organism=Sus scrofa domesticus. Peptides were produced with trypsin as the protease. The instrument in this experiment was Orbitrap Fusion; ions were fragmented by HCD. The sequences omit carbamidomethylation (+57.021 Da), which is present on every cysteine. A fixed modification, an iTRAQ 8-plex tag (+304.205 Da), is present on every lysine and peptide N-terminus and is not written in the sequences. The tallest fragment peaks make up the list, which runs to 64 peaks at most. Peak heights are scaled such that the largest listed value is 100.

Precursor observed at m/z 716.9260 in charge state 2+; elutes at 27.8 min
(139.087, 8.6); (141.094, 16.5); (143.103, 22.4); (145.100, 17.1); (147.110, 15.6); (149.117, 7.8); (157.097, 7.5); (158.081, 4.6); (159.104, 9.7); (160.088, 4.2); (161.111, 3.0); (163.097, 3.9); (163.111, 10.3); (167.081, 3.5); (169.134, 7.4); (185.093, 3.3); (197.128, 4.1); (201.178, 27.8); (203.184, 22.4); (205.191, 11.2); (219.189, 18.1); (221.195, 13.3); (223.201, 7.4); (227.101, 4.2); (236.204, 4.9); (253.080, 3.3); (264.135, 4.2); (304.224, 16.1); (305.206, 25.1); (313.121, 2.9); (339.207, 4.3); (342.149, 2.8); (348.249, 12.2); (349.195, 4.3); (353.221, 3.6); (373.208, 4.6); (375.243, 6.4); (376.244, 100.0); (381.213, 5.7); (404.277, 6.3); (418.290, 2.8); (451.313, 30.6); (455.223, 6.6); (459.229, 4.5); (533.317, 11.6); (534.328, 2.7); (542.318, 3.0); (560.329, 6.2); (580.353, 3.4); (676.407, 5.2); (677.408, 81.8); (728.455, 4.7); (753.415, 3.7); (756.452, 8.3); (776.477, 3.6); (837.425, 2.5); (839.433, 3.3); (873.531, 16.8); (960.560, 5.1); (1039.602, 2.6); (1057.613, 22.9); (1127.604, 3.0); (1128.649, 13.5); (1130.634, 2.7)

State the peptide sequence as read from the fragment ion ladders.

The precursor sits at m/z 716.9260 with charge 2+, so the neutral mass is 1431.837 Da.

y ions: C-terminus first, starting mass water plus a proton (19.018):
y1 451.313: +432.295 = K(+304.21)
y2 580.353: +129.040 = E
y3 677.408: +97.055 = P
y4 776.477: +99.069 = V
y5 873.531: +97.054 = P
y6 960.560: +87.029 = S
y7 1057.613: +97.053 = P
Gap between the last y ion and the whole peptide (MH+): 375.23 = A with the terminal +304.21

b series, N-terminal residue first, counted from a proton (1.007):
b1 376.244: +375.237 = A with the terminal +304.21
b3 560.329: +184.085 = a gap that could be P + S
b5 756.452: +196.123 = a gap that could be P + V
Beyond the last b ion, up to the whole peptide (MH+, less water): 658.38 = residues left unassigned

Matched peptide: APSPVPEK. Calculated mass: 1431.855 Da.

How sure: 99%
Annotated peaks:
451.31: y(1)+
580.35: y(2)+
677.41: y(3)+
776.48: y(4)+
873.53: y(5)+
960.56: y(6)+
1057.61: y(7)+
376.24: b(1)+
560.33: b(3)+
756.45: b(5)+
1039.60: y(7)-H2O+
542.32: b(3)-H2O+
348.25: a(1)+
728.46: a(5)+
157.10: internal PS-CO
167.08: internal PS-H2O
169.13: internal PV-CO
185.09: internal PS
197.13: internal PV
227.10: internal PE
381.21: internal PSPV